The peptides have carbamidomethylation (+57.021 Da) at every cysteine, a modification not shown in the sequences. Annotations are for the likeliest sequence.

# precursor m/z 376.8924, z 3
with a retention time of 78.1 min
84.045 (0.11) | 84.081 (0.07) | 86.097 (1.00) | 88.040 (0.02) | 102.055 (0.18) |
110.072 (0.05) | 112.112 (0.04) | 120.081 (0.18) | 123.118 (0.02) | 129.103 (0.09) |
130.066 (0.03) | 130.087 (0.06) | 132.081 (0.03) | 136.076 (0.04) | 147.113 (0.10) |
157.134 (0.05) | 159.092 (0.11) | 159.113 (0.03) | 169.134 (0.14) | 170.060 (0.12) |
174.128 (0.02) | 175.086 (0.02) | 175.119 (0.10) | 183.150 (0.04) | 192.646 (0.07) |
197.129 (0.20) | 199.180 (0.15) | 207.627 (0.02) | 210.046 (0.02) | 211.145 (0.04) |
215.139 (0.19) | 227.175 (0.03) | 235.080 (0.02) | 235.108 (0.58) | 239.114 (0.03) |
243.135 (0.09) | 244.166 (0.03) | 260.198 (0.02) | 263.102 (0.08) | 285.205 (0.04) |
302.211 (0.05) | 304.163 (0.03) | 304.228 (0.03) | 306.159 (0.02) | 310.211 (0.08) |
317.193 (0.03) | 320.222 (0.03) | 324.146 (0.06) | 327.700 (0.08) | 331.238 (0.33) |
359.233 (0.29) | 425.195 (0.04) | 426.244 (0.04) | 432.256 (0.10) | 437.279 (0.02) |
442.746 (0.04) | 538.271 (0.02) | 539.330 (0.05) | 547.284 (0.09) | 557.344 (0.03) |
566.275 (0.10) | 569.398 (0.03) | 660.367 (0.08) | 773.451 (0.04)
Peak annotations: y1 +K at 147.113; y3 +ER at 432.256; y4 +D at 547.284; y5 +I at 660.367; y6 +I at 773.451; b2 +LL at 227.175; y1-H2O at 129.103; y1-NH3 at 130.087; y2-H2O at 285.205; y3-H2O 2+ at 207.627; y7-H2O 2+ at 442.746; a2 at 199.180; imm(E-H2O) at 84.045; imm(K-NH3) at 84.081; imm(L/I) at 86.097; imm(D) at 88.040; imm(E) at 102.055
Suggested sequence: LLEIIDERK
P(correct): 99%
Precursor mass error: +0.3 ppm
Matched intensity: 37%
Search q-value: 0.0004
Protein: Small Nuclear RNA (snRNA) Associated protein (sna-2, Q94050)
Protein positions: 267-275
Organism: Caenorhabditis elegans
Order taken from the database: E7-R8

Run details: Species listed for the study: Caenorhabditis elegans and Homo sapiens. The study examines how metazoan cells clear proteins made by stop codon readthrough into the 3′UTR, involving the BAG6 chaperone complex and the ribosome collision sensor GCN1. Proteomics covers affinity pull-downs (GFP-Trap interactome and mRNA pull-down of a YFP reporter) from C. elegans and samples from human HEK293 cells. enzyme=trypsin. Fragmentation by HCD; spectra measured on Q Exactive HF.